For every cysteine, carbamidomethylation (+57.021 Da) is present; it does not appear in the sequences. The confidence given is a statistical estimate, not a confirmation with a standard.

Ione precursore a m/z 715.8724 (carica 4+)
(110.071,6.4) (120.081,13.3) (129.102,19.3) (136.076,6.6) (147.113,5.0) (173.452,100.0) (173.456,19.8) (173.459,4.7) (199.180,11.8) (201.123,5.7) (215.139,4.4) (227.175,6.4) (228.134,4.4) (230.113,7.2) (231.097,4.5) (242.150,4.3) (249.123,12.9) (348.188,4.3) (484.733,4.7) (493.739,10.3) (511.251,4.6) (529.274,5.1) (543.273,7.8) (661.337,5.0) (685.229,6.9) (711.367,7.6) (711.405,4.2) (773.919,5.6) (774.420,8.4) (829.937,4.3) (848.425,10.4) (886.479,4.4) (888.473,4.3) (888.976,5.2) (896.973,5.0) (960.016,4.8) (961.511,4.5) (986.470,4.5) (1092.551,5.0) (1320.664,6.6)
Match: SKHQFQTEVTQLLDLMIHSLYSNK
Conf.: 90%
Chemical formula: C127H202N34O39S | Share of listed intensity explained: 39% | Bonds covered: 11 of 23 | Protein: Chaperone protein HtpG (htpG, A0AA86AMI3) | Location: 2-25
What each peak is: y1 (147.113) | y3 (348.188) | y4 (511.251) | y6 (711.367) | y7 (848.425) | y8 (961.511) | y9 (1092.551) | y11 (1320.664) | y13++ (773.919) | y15++ (888.473) | b8 (986.470) | b8++ (493.739) | b9++ (543.273) | y1-H2O (129.102) | b8-H2O++ (484.733) | imm H (110.071) | imm F (120.081) | imm Y (136.076) | y13++ M+1 (774.420) | y15++ M+1 (888.976)

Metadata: Organisms in this study: Sulfurospirillum multivorans and Sulfurospirillum cavolei NBRC 109482. Proteolysis was carried out with trypsin. MS instrument: Orbitrap Fusion | fragmentation: HCD.